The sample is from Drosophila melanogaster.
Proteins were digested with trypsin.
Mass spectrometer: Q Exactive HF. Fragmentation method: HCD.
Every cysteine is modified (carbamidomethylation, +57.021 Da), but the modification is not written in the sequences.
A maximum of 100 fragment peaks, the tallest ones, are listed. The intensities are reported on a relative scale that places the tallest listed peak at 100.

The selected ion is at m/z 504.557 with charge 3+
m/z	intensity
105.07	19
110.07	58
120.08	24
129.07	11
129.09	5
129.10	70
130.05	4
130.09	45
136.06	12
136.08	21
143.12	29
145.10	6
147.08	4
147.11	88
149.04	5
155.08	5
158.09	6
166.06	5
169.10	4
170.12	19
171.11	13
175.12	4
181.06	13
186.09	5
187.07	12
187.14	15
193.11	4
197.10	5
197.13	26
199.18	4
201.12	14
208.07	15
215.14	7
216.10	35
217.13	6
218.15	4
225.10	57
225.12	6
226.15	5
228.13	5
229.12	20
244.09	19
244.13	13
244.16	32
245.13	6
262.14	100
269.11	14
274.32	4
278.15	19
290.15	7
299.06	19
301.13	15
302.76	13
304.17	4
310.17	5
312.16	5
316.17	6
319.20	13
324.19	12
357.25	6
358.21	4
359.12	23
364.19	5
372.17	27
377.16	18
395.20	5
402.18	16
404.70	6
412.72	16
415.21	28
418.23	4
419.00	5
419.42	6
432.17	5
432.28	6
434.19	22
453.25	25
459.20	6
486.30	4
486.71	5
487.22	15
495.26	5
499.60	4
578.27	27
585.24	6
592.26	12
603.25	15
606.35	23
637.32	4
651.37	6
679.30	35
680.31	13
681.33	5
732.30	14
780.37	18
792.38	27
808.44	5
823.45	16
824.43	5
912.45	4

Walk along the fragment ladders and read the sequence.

The precursor appears at m/z 504.557 with charge 3+; its neutral mass is 1510.649 Da.

Starting from water plus a proton (19.018), the y series reads from the C-terminus:
y1 147.11: +128.09 = K
y2 278.15: +131.04 = M
y3 415.21: +137.06 = H
y4 578.27: +163.06 = Y
y6 780.37: +202.10 = tentatively T + T
Last y ion to whole peptide (MH+): 731.29 = a gap (residues unknown)

Start at 1.007 (a proton) and follow the b series from the N-terminus:
b2 225.10: +224.09 = a gap consistent with H + S
b3 372.17: +147.07 = F
b4 459.20: +87.03 = S
b6 603.25: +144.05 = a gap consistent with G + S
b7 732.30: +129.05 = E

Together the steps give (224.09 Da)FS(144.05 Da)E(202.10 Da)YHMK, with each open stretch written as its mass.

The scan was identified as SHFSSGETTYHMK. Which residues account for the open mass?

The gap of 224.09 is SH, calculated 224.091.
The gap of 144.05 is SG, calculated 144.053.
The gap of 202.10 is TT, calculated 202.095.
The peptide's calculated mass is 1510.651 Da.

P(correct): 99%
Assignments: 110.07 is immonium H; 120.08 is immonium F; 129.10 is y1-H2O; 130.09 is y1-NH3; 136.08 is immonium Y; 147.11 is y1; 197.10 is a2; 225.10 is b2; 278.15 is y2; 372.17 is b3; 402.18 is int(TYH); 415.21 is y3; 432.17 is int(YHM); 459.20 is b4; 578.27 is y4; 585.24 is b6-H2O; 603.25 is b6; 732.30 is b7; 780.37 is y6